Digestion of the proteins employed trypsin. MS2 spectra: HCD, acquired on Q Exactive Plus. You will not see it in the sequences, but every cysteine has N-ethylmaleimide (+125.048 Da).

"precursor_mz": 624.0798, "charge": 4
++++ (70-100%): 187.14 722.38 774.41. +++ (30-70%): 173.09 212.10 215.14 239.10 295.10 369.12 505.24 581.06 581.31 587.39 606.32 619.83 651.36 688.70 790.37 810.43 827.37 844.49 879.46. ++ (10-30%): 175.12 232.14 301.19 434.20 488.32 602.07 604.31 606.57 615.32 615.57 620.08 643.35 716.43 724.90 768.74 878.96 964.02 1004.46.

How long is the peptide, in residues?
The peptide is 24 residues long.

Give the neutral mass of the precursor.
The m/z less the proton mass (1.00728), all multiplied by 4, is 2492.290 Da.

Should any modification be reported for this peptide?
The answer is no.

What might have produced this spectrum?
ATGVTHAVHGNFSGGKQQEVLLSR
Conf.: confident
Other possibilities: nothing close

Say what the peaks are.
y1 175.12, y4 488.32, y5 587.39, y6 716.43, y7 844.49, y12++ 651.36, y13++ 724.90, y15++ 810.43, y16++ 878.96, y18++ 964.02, y19+++ 688.70, y20+++ 722.38, y22+++ 774.41, y22++++ 581.06, y23++++ 606.32, b2 173.09, b3-H2O 212.10, prec-NH3++++ 619.83, y22++++ isotope 581.31, y23++++ isotope 606.57, prec-NH3++++ isotope 620.08, y16++ isotope 879.46